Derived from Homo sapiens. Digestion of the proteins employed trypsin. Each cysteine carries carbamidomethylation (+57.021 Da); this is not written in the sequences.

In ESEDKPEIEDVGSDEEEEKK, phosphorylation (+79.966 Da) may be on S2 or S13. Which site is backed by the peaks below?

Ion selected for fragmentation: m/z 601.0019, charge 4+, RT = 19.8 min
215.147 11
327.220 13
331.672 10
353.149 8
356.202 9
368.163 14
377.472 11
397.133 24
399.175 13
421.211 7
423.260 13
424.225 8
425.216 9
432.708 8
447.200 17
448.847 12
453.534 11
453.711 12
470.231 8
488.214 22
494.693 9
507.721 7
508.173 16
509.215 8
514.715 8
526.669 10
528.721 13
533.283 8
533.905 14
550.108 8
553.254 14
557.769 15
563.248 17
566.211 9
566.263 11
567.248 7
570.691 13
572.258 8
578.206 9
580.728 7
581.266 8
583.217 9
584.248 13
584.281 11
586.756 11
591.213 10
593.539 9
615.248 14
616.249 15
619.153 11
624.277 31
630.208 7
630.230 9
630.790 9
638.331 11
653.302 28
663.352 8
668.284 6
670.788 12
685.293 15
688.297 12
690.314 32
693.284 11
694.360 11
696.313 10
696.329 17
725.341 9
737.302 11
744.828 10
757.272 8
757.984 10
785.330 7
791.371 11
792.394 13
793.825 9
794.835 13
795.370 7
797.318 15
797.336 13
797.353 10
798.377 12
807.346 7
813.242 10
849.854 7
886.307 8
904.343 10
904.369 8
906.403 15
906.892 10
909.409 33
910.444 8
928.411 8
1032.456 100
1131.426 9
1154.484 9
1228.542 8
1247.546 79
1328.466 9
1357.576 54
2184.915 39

The modification sits at S13, so the peptide is ESEDKPEIEDVGS[Phospho]DEEEEKK. It is S13, and not S2, that fits y11(3+) at 448.847, y10(2+) at 615.248 and y18 at 2184.915.

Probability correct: 99%
Peak identities:
533.283 → y4
331.672 → y5(2+) +E
791.371 → y6 +E
906.403 → y7 +D
453.711 → y7(2+)
615.248 → y10(2+) +VGS[Phospho]
448.847 → y11(3+) +D
793.825 → y13(2+) +IE
906.892 → y15(2+) +PE
2184.915 → y18 +EDK
757.984 → y19(3+) +S
928.411 → b8
586.756 → b10(2+) +ED
488.214 → y8-H3PO4(2+)
1032.456 → y9-H3PO4
566.263 → y10-H3PO4(2+)
688.297 → y12-H3PO4(2+)
744.828 → y13-H3PO4(2+)
668.284 → b6-H2O
797.336 → b7-H2O
399.175 → b7-H2O(2+)
1154.484 → b10-H2O